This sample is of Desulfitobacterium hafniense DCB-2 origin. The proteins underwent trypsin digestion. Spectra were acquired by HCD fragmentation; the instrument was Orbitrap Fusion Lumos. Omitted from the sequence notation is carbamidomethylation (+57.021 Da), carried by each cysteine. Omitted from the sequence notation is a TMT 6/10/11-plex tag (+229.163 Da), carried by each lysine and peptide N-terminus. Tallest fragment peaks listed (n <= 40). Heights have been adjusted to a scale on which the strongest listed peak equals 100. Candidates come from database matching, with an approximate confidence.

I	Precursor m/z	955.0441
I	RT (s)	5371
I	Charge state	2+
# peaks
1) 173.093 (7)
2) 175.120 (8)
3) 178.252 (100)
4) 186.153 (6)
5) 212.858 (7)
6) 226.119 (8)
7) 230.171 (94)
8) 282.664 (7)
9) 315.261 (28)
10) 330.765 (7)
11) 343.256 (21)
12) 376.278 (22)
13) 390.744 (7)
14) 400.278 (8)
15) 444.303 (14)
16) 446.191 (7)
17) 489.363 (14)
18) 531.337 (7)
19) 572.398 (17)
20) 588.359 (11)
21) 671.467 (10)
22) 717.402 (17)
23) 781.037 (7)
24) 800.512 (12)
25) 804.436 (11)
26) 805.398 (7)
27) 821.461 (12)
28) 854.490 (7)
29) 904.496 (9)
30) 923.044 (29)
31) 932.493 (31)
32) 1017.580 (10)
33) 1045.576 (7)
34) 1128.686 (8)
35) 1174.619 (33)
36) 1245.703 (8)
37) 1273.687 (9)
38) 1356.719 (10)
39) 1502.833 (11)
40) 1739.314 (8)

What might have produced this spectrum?
1. ITSGESQIEVM(ox)LK - 99%

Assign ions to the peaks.
230.171 cleaved tag, 1174.619 b9, 932.493 b7, 923.044 precursor-CH4SO 2+, 315.261 a1, 376.278 y1, 343.256 b1, 717.402 b5, 572.398 y3-CH4SO, 444.303 b2, 489.363 y2, 800.512 y5-CH4SO, 1502.833 y12-CH4SO, 588.359 b4, 804.436 b6, 671.467 y4-CH4SO, 1017.580 a8, 1356.719 b11-CH4SO, 904.496 a7, 1273.687 b10, 1128.686 y8-CH4SO, 1245.703 a10, 531.337 b3, 1045.576 b8

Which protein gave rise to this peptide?
Ribosomal protein L7Ae/L30e/S12e/Gadd45 (Dhaf_3677, B8FR07), residues 18 to 30.

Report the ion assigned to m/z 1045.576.
m/z: 1045.576 | Ion: b8 | Description: the first 8 residues (ITSGESQI), charge 1+

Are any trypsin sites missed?
It has none.